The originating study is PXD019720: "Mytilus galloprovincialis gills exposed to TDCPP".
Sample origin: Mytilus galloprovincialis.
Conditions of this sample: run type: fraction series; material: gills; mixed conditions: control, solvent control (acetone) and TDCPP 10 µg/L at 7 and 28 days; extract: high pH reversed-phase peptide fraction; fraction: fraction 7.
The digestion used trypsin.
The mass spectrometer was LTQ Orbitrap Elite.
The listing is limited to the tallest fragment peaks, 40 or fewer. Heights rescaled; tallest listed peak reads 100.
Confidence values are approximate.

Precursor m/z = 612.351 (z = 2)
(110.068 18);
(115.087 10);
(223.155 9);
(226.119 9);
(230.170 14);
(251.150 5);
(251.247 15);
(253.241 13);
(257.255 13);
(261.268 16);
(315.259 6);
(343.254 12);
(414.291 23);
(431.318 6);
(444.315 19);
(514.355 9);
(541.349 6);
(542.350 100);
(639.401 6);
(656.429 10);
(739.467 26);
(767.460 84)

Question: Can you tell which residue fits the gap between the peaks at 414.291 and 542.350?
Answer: The peaks are 128.059 apart, matching glutamine (Q) with residue mass 128.059.

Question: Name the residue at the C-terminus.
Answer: Threonine, symbol T.

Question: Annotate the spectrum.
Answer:
int HI-CO 223.155
int QP 226.119
whole tag 230.170
int HI 251.150
a1 315.259
b1 343.254
b2 414.291
a3 514.355
b3 542.350
b4 639.401
a5 739.467
b5 767.460

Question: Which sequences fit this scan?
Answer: [TMT6plex]-IAQPQHIST (95%)